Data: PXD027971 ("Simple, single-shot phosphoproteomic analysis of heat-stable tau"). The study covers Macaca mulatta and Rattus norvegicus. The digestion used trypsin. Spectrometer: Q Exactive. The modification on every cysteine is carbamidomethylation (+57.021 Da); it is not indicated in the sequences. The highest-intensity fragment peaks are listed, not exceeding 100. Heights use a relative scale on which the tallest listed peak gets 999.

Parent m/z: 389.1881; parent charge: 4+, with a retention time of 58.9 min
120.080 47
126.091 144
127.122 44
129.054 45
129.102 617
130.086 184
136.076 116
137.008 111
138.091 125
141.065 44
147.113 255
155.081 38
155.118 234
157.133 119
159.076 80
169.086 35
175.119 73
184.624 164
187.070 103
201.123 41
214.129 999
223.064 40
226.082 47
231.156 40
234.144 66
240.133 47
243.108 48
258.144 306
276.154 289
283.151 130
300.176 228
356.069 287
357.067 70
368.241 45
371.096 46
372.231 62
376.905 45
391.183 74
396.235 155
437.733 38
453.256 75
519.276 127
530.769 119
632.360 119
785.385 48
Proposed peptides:
- RGS(ph)IGENQIKDEK (confidence 0.99)
Formula: C60H105N20O26P | Monoisotopic mass: 1552.7247 Da | Explained intensity: 60% | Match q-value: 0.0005 | From protein: Caldesmon 1 (CALD1, F7H4M2) | Taxon: Macaca mulatta | Observed mass: 1552.723 Da | Stretches of unproven order: R1-G2, S3-I4, G5-E6, N7-Q8
Annotated peaks:
214.13 → b2
129.10 → y1-H2O
258.14 → y2-H2O
276.15 → y2
147.11 → y1
130.09 → y1-NH3
396.24 → b4-H3PO4
283.15 → b3-H3PO4
519.28 → y4
530.77 → y9 2+
632.36 → y5
187.07 → int(GE)
159.08 → int(GE-CO)
453.26 → b5-H3PO4
391.18 → y3
243.11 → int(NQ)
437.73 → y7 2+